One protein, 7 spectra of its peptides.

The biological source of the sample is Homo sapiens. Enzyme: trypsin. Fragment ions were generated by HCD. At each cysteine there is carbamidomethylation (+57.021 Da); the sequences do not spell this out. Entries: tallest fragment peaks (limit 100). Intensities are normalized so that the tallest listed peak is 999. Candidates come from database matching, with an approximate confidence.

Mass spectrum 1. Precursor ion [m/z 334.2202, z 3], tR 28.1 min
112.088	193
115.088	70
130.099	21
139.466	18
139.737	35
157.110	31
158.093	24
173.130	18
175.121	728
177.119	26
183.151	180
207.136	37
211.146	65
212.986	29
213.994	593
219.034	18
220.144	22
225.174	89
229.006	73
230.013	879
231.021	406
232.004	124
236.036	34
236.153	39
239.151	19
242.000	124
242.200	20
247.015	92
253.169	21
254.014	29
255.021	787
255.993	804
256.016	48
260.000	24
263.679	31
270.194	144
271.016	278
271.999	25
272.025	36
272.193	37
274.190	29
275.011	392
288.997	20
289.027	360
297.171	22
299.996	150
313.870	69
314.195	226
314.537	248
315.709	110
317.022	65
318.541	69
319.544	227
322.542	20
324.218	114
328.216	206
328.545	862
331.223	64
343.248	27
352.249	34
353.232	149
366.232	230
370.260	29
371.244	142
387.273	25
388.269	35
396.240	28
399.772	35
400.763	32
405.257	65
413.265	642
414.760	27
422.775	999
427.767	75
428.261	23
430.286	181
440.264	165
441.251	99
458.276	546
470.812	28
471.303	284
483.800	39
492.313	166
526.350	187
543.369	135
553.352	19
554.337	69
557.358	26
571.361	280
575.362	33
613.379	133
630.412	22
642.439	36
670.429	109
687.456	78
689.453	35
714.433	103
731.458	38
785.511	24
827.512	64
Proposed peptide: RLTSLVRR
Match confidence: 99%
Other candidates: none in contention
Explained peaks:
- 175.121: y1
- 331.223: y2
- 272.193: y4++
- 630.412: y5
- 315.709: y5++
- 731.458: y6
- 366.232: y6++
- 422.775: y7++
- 270.194: b2
- 371.244: b3
- 458.276: b4
- 571.361: b5
- 670.429: b6
- 157.110: y1-H2O
- 158.093: y1-NH3
- 314.195: y2-NH3
- 413.265: y3-NH3
- 207.136: y3-NH3++
- 526.350: y4-NH3
- 263.679: y4-NH3++
- 613.379: y5-NH3
- 714.433: y6-NH3
- 827.512: y7-NH3
- 253.169: b2-NH3
- 353.232: b3-H2O
- 177.119: b3-H2O++
- 440.264: b4-H2O
- 441.251: b4-NH3
- 553.352: b5-H2O
- 554.337: b5-NH3
- 405.257: b7-NH3++
- 242.200: a2
- 343.248: a3
- 543.369: a5
- 642.439: a6
- 328.216: prec-H2O+++
- 328.545: prec-NH3+++
- 112.088: immonium R-NH3

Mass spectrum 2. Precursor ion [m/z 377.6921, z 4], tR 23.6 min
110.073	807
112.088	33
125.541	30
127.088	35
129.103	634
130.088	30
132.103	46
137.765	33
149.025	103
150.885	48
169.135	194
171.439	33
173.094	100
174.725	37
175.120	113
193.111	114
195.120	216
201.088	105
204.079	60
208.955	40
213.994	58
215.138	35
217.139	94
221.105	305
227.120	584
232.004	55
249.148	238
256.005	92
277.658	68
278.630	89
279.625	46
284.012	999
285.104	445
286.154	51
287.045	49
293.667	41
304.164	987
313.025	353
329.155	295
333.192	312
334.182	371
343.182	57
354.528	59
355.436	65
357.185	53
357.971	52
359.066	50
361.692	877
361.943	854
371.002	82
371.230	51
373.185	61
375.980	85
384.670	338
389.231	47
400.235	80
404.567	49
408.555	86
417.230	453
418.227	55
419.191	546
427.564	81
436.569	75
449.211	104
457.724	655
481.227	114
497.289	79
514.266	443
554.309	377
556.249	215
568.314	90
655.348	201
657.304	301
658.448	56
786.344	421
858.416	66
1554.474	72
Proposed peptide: HM(ox)PVLKETHDER
Match confidence: 99%
Other candidates: none in contention
Explained peaks:
- 175.120: y1
- 304.164: y2
- 419.191: y3
- 556.249: y4
- 278.630: y4++
- 657.304: y5
- 329.155: y5++
- 786.344: y6
- 457.724: y7++
- 514.266: y8++
- 343.182: y8+++
- 408.555: y10+++
- 285.104: b2
- 481.227: b4
- 286.154: y2-H2O
- 384.670: y6-H2O++
- 449.211: y7-NH3++
- 221.105: b2-CH4SO
- 417.230: b4-CH4SO
- 361.692: prec-CH4SO++++
- 373.185: prec-H2O++++
- 371.230: int. LKE
- 110.073: immonium H
- 112.088: immonium R-NH3
- 361.943: prec-CH4SO++++ iso1

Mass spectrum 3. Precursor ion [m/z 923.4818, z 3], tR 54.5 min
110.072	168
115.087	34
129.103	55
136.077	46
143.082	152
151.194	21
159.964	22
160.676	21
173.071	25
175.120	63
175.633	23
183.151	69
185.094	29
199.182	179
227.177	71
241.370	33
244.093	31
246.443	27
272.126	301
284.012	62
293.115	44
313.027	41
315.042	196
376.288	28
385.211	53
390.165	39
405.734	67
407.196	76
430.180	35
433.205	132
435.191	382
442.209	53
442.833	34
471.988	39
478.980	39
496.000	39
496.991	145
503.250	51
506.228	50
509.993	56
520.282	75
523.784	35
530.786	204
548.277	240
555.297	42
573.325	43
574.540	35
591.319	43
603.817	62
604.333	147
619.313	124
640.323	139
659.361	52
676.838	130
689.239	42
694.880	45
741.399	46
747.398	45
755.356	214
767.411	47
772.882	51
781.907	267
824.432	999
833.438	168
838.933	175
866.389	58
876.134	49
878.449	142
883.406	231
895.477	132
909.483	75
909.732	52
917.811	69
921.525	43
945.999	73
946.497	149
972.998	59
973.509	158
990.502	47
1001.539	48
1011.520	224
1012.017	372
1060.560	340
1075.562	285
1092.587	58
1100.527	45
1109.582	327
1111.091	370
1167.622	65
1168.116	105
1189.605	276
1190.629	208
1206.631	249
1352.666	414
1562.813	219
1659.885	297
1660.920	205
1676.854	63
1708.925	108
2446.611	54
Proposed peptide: AAEYIAKMTINPIYEHVGYTTLNR
Match confidence: 99%
Other candidates: none in contention
Explained peaks:
- 175.120: y1
- 767.411: y6
- 824.432: y7
- 1060.560: y9
- 530.786: y9++
- 1189.605: y10
- 1352.666: y11
- 676.838: y11++
- 1562.813: y13
- 781.907: y13++
- 1676.854: y14
- 838.933: y14++
- 895.477: y15++
- 945.999: y16++
- 1011.520: y17++
- 1075.562: y18++
- 1111.091: y19++
- 1167.622: y20++
- 143.082: b2
- 272.126: b3
- 435.191: b4
- 548.277: b5
- 619.313: b6
- 747.398: b7
- 878.449: b8
- 1092.587: b10
- 1206.631: b11
- 603.817: b11++
- 972.998: b17++
- 115.087: a2
- 407.196: a4
- 520.282: a5
- 591.319: a6
- 917.811: prec-NH3+++
- 293.115: int. EY
- 110.072: immonium H
- 136.077: immonium Y
- 946.497: y16++ iso1
- 1012.017: y17++ iso1
- 1168.116: y20++ iso1

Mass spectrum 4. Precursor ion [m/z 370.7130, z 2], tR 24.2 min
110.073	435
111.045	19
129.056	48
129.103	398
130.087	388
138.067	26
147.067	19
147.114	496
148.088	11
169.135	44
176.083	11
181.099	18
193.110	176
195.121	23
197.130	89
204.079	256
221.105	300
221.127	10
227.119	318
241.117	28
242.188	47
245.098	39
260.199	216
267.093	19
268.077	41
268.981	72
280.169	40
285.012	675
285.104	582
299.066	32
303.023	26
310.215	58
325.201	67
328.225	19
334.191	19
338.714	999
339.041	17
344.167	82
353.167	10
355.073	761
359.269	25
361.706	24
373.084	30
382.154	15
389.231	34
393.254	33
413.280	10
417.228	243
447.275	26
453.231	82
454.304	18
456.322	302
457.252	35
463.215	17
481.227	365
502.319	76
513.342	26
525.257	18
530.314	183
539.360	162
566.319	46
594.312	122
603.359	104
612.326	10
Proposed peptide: HM(ox)PVLK
Match confidence: 99%
Other candidates: none in contention
Explained peaks:
- 147.114: y1
- 260.199: y2
- 359.269: y3
- 456.322: y4
- 603.359: y5
- 285.104: b2
- 382.154: b3
- 481.227: b4
- 241.117: b4++
- 594.312: b5
- 129.103: y1-H2O
- 130.087: y1-NH3
- 242.188: y2-H2O
- 539.360: y5-CH4SO
- 221.105: b2-CH4SO
- 267.093: b2-H2O
- 417.228: b4-CH4SO
- 463.215: b4-H2O
- 530.314: b5-CH4SO
- 453.231: a4
- 566.319: a5
- 338.714: prec-CH4SO++
- 361.706: prec-H2O++
- 310.215: int. PVL
- 344.167: int. M(ox)PV
- 457.252: int. M(ox)PVL
- 110.073: immonium H

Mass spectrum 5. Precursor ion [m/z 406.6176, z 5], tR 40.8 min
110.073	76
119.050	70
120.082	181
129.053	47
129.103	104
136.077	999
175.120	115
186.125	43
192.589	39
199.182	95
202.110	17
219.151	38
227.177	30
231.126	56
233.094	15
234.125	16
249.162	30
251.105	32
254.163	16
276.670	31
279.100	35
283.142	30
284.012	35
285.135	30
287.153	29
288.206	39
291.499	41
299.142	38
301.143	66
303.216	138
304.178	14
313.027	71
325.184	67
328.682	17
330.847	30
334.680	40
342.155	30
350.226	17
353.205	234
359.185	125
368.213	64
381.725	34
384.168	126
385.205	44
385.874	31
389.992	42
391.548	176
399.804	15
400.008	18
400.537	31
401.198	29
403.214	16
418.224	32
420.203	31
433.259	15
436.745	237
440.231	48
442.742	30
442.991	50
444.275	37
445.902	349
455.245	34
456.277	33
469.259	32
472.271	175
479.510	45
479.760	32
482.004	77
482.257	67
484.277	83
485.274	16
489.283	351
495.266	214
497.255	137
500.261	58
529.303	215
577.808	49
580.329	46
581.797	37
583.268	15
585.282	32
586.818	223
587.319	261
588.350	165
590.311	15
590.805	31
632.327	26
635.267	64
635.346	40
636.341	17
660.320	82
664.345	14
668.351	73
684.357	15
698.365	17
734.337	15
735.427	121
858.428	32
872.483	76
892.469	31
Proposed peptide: NFRLYYDGKHFVGEKR
Match confidence: 99%
Other candidates: none in contention
Explained peaks:
- 175.120: y1
- 303.216: y2
- 489.283: y4
- 588.350: y5
- 735.427: y6
- 368.213: y6++
- 872.483: y7
- 436.745: y7++
- 291.499: y7+++
- 529.303: y9++
- 353.205: y9+++
- 586.818: y10++
- 391.548: y10+++
- 668.351: y11++
- 445.902: y11+++
- 500.261: y12+++
- 418.224: b3
- 577.808: y10-H2O++
- 401.198: b3-NH3
- 234.125: a2
- 403.214: prec-NH3^5
- 186.125: int. GK
- 251.105: int. YD-CO
- 279.100: int. YD
- 285.135: int. HF
- 304.178: int. FR
- 433.259: int. RLY
- 580.329: int. FRLY
- 110.073: immonium H
- 120.082: immonium F
- 136.077: immonium Y
- 587.319: y10++ iso1

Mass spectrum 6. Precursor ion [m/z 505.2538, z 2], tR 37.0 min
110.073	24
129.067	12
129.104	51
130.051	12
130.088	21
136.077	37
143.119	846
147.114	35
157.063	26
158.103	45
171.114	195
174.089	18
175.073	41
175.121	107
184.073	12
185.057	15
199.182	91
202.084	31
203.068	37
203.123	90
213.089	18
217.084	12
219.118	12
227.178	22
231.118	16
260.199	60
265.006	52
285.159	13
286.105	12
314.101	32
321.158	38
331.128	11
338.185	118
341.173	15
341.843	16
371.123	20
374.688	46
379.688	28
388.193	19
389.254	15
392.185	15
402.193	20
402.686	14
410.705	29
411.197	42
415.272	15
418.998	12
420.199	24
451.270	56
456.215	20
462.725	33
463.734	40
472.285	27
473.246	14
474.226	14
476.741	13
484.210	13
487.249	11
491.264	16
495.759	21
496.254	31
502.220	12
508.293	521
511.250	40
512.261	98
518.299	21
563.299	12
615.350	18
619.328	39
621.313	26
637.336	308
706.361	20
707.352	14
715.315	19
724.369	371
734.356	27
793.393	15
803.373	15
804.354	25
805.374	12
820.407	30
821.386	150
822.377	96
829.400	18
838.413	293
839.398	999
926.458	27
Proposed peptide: GLN(deam)SEGLYR
Match confidence: 99%
Other candidates: none in contention
Explained peaks:
- 175.121: y1
- 338.185: y2
- 451.270: y3
- 508.293: y4
- 637.336: y5
- 724.369: y6
- 839.398: y7
- 420.199: y7++
- 476.741: y8++
- 171.114: b2
- 502.220: b5
- 321.158: y2-NH3
- 491.264: y4-NH3
- 619.328: y5-H2O
- 706.361: y6-H2O
- 821.386: y7-H2O
- 822.377: y7-NH3
- 411.197: y7-H2O++
- 484.210: b5-H2O
- 143.119: a2
- 474.226: a5
- 496.254: prec-H2O++
- 175.073: int. N(deam)S-CO
- 185.057: int. N(deam)S-H2O
- 203.068: int. N(deam)S
- 217.084: int. SE
- 136.077: immonium Y

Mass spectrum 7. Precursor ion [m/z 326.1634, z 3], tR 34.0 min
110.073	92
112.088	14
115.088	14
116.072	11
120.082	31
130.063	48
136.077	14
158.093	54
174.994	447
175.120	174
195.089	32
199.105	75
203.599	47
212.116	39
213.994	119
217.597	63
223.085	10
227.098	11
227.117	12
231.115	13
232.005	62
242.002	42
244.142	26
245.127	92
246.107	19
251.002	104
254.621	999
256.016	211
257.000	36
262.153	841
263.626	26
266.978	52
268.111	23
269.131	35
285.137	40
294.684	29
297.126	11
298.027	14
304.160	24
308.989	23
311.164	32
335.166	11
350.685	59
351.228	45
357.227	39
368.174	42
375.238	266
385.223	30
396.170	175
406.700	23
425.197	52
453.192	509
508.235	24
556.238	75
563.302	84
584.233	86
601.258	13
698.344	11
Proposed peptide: EFHGMISR
Match confidence: 99%
Other candidates: none in contention
Explained peaks:
- 175.120: y1
- 262.153: y2
- 375.238: y3
- 563.302: y5
- 350.685: y6++
- 158.093: y1-NH3
- 244.142: y2-H2O
- 245.127: y2-NH3
- 357.227: y3-H2O
- 396.170: b3-H2O
- 453.192: b4-H2O
- 227.098: b4-H2O++
- 584.233: b5-H2O
- 195.089: int. HG
- 285.137: int. FH
- 110.073: immonium H
- 112.088: immonium R-NH3
- 120.082: immonium F

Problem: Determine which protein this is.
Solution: N-chimaerin (CHN1, P15882).

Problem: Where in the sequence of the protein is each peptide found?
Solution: EFHGMISR (49-56), NFRLYYDGKHFVGEKR (94-109), AAEYIAKMTINPIYEHVGYTTLNR (130-153), HMPVLK (160-165), HMPVLKETHDER (160-171), RLTSLVRR (183-190), GLNSEGLYR (296-304).

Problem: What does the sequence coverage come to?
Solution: Residue count: 77 covered of 459 total (17%).